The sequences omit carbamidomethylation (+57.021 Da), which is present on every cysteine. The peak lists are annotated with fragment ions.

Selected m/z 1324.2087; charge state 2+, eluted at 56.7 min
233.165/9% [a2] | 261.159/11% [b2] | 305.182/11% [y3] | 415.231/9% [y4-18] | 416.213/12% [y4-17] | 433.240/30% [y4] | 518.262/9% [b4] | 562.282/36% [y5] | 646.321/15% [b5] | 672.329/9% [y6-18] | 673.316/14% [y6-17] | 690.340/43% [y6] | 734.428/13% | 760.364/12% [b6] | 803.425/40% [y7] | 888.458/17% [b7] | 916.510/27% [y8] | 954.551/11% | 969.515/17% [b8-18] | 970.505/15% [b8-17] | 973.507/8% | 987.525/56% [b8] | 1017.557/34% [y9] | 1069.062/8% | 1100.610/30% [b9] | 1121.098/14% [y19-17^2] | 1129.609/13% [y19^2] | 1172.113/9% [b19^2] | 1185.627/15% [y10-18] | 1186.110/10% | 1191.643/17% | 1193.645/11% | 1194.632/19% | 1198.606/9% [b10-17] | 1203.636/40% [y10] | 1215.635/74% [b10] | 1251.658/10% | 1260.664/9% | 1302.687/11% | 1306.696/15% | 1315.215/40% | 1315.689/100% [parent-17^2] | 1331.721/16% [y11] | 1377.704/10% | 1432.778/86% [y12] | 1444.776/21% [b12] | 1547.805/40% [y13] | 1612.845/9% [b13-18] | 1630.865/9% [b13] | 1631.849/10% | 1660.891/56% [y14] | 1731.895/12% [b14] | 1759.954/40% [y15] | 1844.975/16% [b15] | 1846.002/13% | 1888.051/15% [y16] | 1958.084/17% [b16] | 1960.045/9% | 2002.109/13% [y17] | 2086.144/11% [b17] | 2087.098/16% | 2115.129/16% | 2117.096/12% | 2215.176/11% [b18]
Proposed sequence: FLEQQNKVLDTKWTLLQEQGTK
Reliability: 0.99
Close rivals: none found
Calculated mass: 2646.4017 Da
Mass error: +0.4 ppm
Backbone bonds with an ion: 18 of 21
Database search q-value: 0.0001

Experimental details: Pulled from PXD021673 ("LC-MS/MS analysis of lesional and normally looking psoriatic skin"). The sample was sourced from Homo sapiens. The sample: material: healthy skin; clinical group: healthy volunteer. The sample was digested using trypsin. Recorded with HCD fragmentation (instrument: Q Exactive).